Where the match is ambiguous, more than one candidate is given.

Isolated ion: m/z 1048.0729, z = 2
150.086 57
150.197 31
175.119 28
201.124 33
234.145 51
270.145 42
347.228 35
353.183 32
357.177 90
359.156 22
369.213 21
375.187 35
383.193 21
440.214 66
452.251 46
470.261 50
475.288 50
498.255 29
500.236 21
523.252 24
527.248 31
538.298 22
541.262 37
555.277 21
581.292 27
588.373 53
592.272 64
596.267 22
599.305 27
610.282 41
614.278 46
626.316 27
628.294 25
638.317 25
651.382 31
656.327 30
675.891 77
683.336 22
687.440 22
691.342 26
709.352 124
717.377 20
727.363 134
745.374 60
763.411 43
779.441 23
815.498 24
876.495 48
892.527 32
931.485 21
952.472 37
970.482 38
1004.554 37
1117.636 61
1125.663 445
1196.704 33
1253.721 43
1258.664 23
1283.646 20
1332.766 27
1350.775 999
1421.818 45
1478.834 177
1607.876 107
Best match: TSVSIEGAPGAPGGVQVIQISK
Confidence: confident, 99%
Chemical formula: C91H155N25O31
Theoretical neutral mass: 2094.1321 Da
Precursor mass error: -0.4 ppm
Share of listed intensity explained: 69%
Bond coverage: 14 of 21
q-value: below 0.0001
Precursor neutral mass: 2094.131 Da
Ions assigned:
150.086 57 unknown
150.197 31 unknown
175.119 28 unknown
201.124 33 internal SI
234.145 51 y2
270.145 42 b3-H2O
347.228 35 y3
353.183 32 unknown
357.177 90 b4-H2O
359.156 22 unknown
369.213 21 unknown
375.187 35 b4
383.193 21 unknown
440.214 66 unknown
452.251 46 unknown
470.261 50 b5-H2O
475.288 50 y4
498.255 29 unknown
500.236 21 unknown
523.252 24 unknown
527.248 31 unknown
538.298 22 internal PGGVQV
541.262 37 unknown
555.277 21 unknown
581.292 27 unknown
588.373 53 y5
592.272 64 unknown
596.267 22 unknown
599.305 27 b6-H2O
610.282 41 unknown
614.278 46 unknown
626.316 27 unknown
628.294 25 unknown
638.317 25 unknown
651.382 31 unknown
656.327 30 b7-H2O
675.891 77 y14^2
683.336 22 unknown
687.440 22 y6
691.342 26 unknown
709.352 124 unknown
717.377 20 a8
727.363 134 b8-H2O
745.374 60 b8
763.411 43 unknown
779.441 23 unknown
815.498 24 y7
876.495 48 unknown
892.527 32 unknown
931.485 21 unknown
952.472 37 b11-H2O
970.482 38 b11
1004.554 37 unknown
1117.636 61 unknown
1125.663 445 y11
1196.704 33 y12
1253.721 43 y13
1258.664 23 unknown
1283.646 20 unknown
1332.766 27 y14-H2O
1350.775 999 y14
1421.818 45 y15
1478.834 177 y16
1607.876 107 y17

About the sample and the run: This sample is of Drosophila melanogaster origin. Conditions of this sample: strain: S2R+; material: cells; genotype: control knockdown (lacZ dsRNA). The sample was digested using trypsin. The instrument was Q Exactive Plus, and the fragmentation method was HCD.